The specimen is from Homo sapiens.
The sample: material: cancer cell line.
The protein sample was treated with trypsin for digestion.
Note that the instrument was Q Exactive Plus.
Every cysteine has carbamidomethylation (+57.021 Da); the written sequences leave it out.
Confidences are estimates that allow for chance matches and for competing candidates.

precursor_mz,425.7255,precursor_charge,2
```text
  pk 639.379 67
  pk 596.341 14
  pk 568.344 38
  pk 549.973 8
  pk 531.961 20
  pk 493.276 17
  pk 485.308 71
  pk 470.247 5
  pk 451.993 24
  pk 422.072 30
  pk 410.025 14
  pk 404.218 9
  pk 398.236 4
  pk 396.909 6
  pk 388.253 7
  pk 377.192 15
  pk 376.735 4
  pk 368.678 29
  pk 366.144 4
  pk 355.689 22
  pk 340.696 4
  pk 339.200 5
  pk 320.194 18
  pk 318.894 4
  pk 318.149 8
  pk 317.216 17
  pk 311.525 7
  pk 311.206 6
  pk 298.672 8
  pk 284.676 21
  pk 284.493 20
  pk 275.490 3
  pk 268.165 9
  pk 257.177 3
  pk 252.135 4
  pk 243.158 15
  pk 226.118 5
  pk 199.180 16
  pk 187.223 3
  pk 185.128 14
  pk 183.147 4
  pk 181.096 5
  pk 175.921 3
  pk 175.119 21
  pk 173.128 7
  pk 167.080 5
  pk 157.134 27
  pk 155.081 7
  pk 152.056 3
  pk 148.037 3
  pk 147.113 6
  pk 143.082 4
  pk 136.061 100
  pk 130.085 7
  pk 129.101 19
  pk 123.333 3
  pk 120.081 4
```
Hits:
- LAT[+79.9663]PAGLK (99%)
Elemental formula: C35H64N9O13P | Precursor mass error: +0.4 ppm | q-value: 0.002 | Protein match: DNA polymerase delta subunit 3 (POLD3, Q15054) | Position in protein: 275-282 | Organism: Homo sapiens | Measured neutral mass: 849.436 Da | Order taken from the database: L1-A2, G6-L7
Fragment ions:
147.113  y1
317.216  y3
388.253  y4
485.308  y5
243.158  y5++
185.128  b2
366.144  b3
129.101  y1-H2O
130.085  y1-NH3
568.344  y6-H3PO4
284.676  y6-H3PO4++
639.379  y7-H3PO4
320.194  y7-H3PO4++
268.165  b3-H3PO4
493.276  b6-H3PO4
157.134  a2
376.735  p-H3PO4++
226.118  int PAG
339.200  int PAGL